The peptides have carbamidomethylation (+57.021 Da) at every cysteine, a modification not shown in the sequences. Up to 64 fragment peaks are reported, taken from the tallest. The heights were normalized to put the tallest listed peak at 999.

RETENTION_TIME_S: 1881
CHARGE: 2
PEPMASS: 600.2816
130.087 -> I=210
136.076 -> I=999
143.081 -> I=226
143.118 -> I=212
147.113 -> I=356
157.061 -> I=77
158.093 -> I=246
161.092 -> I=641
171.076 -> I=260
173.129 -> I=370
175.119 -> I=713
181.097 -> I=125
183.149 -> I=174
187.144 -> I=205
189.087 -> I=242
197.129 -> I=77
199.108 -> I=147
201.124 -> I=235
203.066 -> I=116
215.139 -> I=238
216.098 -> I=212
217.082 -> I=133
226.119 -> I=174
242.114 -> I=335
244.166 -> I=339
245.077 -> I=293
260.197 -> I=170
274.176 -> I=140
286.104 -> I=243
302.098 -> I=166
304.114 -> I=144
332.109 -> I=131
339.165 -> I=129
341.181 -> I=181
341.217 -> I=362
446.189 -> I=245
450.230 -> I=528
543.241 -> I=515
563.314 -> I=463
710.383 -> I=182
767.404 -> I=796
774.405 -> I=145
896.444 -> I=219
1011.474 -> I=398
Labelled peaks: {"y1 +R": 175.119, "y4 +STS": 450.230, "y5 +L": 563.314, "y6 +F": 710.383, "y7 +G": 767.404, "y8 +E": 896.444, "y9 +D": 1011.474, "b2 +TS": 189.087, "b3 +D": 304.114, "y1-NH3": 158.093, "b2-H2O": 171.076, "b3-H2O": 286.104, "a2": 161.092, "internal-LS-CO": 173.129, "internal-LS": 201.124, "internal-SD": 203.066, "internal-DE-CO": 217.082, "internal-DE": 245.077, "internal-DEG": 302.098, "internal-SDE": 332.109}
Possible peptides:
  TSDEGFLSTSR: 99%
Mods: none
Calculated mass: 1198.5466 Da
Precursor error: +1.7 ppm
Matched intensity: 52%
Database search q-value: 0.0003
Residues the ladder does not order: T1-S2, S8-S10

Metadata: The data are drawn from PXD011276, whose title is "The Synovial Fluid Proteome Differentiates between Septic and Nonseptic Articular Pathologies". The sample analysed here came from Equus caballus. Recorded for this sample: material: synovial fluid; health: healthy; collection: post mortem, abattoir; extract: ProteoMiner low-abundance protein enrichment, on-bead tryptic digest. Proteolysis was carried out with trypsin. The spectra were recorded on Q Exactive.